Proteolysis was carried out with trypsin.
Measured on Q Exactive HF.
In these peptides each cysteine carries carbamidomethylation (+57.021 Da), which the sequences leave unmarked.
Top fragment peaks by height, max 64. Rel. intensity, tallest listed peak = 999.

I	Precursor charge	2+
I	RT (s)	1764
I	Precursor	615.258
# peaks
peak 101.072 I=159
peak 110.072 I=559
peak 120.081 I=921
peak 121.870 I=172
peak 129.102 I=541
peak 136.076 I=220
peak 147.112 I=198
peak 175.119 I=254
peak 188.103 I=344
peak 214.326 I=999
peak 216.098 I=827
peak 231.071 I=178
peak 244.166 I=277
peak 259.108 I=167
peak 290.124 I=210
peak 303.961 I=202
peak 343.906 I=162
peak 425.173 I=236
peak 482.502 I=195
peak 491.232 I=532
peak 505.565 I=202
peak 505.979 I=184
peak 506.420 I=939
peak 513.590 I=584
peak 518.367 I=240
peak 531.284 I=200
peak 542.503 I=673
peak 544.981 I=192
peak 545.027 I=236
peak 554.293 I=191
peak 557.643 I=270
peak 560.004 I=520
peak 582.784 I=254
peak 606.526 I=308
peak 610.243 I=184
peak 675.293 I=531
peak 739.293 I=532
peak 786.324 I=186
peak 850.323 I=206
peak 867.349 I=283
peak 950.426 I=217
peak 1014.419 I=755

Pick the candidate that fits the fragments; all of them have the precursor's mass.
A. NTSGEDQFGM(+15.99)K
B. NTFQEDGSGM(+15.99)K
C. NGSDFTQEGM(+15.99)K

Answer B: NTFQEDGSGM(+15.99)K.

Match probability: 99%
Ion assignments:
- 120.081: imm(F)
- 216.098: b2+
- 1014.419: y9+
- 129.102: y1-H2O+
- 739.293: y7+
- 675.293: y7-CH4SO+
- 188.103: a2+
- 867.349: y8+
- 425.173: y8-H2O++
- 950.426: y9-CH4SO+
- 850.323: y8-NH3+
- 147.112: y1+
- 610.243: y6+
- 101.072: imm(Q)